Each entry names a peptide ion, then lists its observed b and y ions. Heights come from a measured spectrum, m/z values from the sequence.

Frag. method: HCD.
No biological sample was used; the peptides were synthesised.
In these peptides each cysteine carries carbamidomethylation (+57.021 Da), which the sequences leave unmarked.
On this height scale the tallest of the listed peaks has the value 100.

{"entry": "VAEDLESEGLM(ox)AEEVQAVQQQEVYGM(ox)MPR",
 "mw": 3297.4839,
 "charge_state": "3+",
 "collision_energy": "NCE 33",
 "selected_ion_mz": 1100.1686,
 "mass_to_charge": [171.113, 175.119, 272.172, 403.212, 607.269, 770.332, 998.443, 1126.502, 1552.725],
 "y": [32, 44, 48, 29, 77, 100, 46, 39, 33],
 "ion": ["b2", "y1", "y2", "y3", "y5", "y6", "y8", "y9", "y13"]}

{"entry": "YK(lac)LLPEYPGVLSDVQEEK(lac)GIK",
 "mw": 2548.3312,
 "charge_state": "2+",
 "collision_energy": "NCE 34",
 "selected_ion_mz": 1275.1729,
 "mass_to_charge": [147.113, 364.187, 477.271, 517.334, 646.377, 775.420, 903.478, 980.499, 1204.606, 1232.656, 1317.690, 1570.832, 1959.991],
 "y": [7, 100, 75, 13, 10, 8, 12, 12, 22, 41, 9, 24, 14],
 "ion": ["y1", "b2", "b3", "y4", "y5", "y6", "y7", "y17^2", "y10", "b10", "y11", "y14", "y17"]}

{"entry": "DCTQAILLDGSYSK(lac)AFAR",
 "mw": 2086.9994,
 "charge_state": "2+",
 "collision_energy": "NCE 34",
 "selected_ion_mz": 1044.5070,
 "mass_to_charge": [175.119, 914.473, 1058.526, 1173.553, 1286.638, 1399.722],
 "y": [100, 16, 68, 56, 61, 55],
 "ion": ["y1", "y7", "y9", "y10", "y11", "y12"]}

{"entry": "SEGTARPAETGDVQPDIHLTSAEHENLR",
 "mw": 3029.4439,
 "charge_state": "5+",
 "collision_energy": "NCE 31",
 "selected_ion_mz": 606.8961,
 "mass_to_charge": [175.119, 217.082, 274.103, 288.203, 301.648, 334.677, 375.151, 385.693, 399.199, 402.246, 434.717, 436.221, 446.188, 473.916, 478.233, 512.258, 528.757, 529.249, 531.289, 544.609, 585.299, 586.763, 587.296, 602.289, 620.318, 621.294, 636.297, 653.829, 658.661, 668.347, 677.668, 710.371, 767.884, 797.390, 816.410, 868.427, 880.440, 899.422, 929.974, 955.459, 987.487, 987.979, 1015.998, 1038.503, 1056.507, 1066.522, 1169.591, 1172.518, 1271.586, 1306.650, 1534.761],
 "y": [10, 61, 15, 1, 1, 9, 2, 1, 1, 2, 1, 17, 2, 17, 2, 2, 8, 5, 9, 39, 8, 1, 2, 4, 2, 1, 1, 17, 1, 8, 2, 15, 7, 3, 100, 6, 3, 7, 2, 5, 2, 3, 1, 4, 15, 3, 12, 2, 2, 2, 1],
 "ion": ["y1", "b2", "b3", "y2", "b6^2", "y5^2", "b4", "b8^2", "y6^2", "y3", "y7^2", "y11^3", "b5", "y12^3", "y8^2", "y13^3", "y9^2", "b11^2", "y4", "y14^3", "y10^2", "b12^2", "y15^3", "b6", "y16^3", "b18^3", "b13^2", "y11^2", "y17^3", "y5", "y18^3", "y12^2", "y13^2", "y6", "y14^2", "y7", "y15^2", "b9", "y16^2", "y8", "y17^2", "b19^2", "y18^2", "b20^2", "y9", "y19^2", "y10", "b12", "b13", "y11", "y13"]}

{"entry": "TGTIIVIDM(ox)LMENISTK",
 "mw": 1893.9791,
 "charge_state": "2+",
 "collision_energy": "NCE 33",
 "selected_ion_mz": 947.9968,
 "mass_to_charge": [147.113, 159.076, 248.160, 260.124, 335.193, 373.208, 562.320, 691.362, 822.403, 1197.549, 1409.701, 1522.786],
 "y": [74, 19, 27, 63, 52, 80, 31, 33, 35, 38, 100, 37],
 "ion": ["y1", "b2", "y2", "b3", "y3", "b4", "y5", "y6", "y7", "y10", "y12", "y13"]}

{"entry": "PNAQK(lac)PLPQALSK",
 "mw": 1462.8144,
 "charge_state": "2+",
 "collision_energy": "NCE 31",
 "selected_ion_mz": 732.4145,
 "mass_to_charge": [147.113, 212.103, 234.145, 283.140, 347.229, 354.687, 411.199, 418.266, 546.325, 559.304, 611.315, 643.377, 708.367, 756.461, 821.452, 853.514, 918.504, 1046.563, 1053.630, 1117.600, 1252.726],
 "y": [69, 100, 28, 69, 16, 10, 94, 30, 6, 16, 70, 92, 4, 2, 29, 96, 15, 5, 9, 15, 24],
 "ion": ["y1", "b2", "y2", "b3", "y3", "b6^2", "b4", "y4", "y5", "b10^2", "b5", "y6", "b6", "y7", "b7", "y8", "b8", "b9", "y9", "b10", "y11"]}

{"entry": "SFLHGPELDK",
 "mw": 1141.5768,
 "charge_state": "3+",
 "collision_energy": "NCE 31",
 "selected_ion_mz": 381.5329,
 "mass_to_charge": [147.113, 235.108, 243.129, 262.140, 271.640, 301.163, 329.674, 348.192, 375.224, 398.203, 441.229, 454.745, 485.251, 504.266, 528.280, 542.272, 601.319, 639.325, 658.341, 768.367, 795.400, 908.484],
 "y": [35, 19, 6, 24, 1, 6, 2, 5, 14, 100, 1, 56, 2, 7, 17, 4, 12, 1, 76, 4, 13, 1],
 "ion": ["y1", "b2", "b4^2", "y2", "b5^2", "y5^2", "y6^2", "b3", "y3", "y7^2", "b8^2", "y8^2", "b4", "y4", "y9^2", "b5", "y5", "b6", "y6", "b7", "y7", "y8"]}

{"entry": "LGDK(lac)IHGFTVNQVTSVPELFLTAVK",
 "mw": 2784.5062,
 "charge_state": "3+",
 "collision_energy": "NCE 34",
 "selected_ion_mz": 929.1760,
 "mass_to_charge": [147.113, 171.113, 246.181, 286.140, 418.266, 486.256, 521.272, 531.350, 570.806, 602.353, 627.828, 678.419, 691.857, 736.399, 741.391, 791.503, 793.420, 920.545, 940.489, 1017.598, 1041.536, 1140.605, 1203.698, 1254.648, 1304.746, 1382.706],
 "y": [14, 4, 6, 16, 24, 16, 8, 12, 7, 6, 16, 15, 18, 17, 7, 13, 7, 6, 17, 100, 25, 19, 13, 25, 20, 13],
 "ion": ["y1", "b2", "y2", "b3", "y4", "b4", "b9^2", "y5", "b10^2", "y11^2", "b11^2", "y6", "b12^2", "b6", "b13^2", "y7", "b7", "y8", "b8", "y9", "b9", "b10", "y11", "b11", "y12", "b12"]}

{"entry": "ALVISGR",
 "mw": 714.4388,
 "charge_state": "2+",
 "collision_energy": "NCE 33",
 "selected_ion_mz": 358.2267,
 "mass_to_charge": [175.119, 185.128, 232.140, 284.197, 319.172, 432.257, 531.325, 644.409],
 "y": [34, 49, 8, 3, 58, 91, 100, 4],
 "ion": ["y1", "b2", "y2", "b3", "y3", "y4", "y5", "y6"]}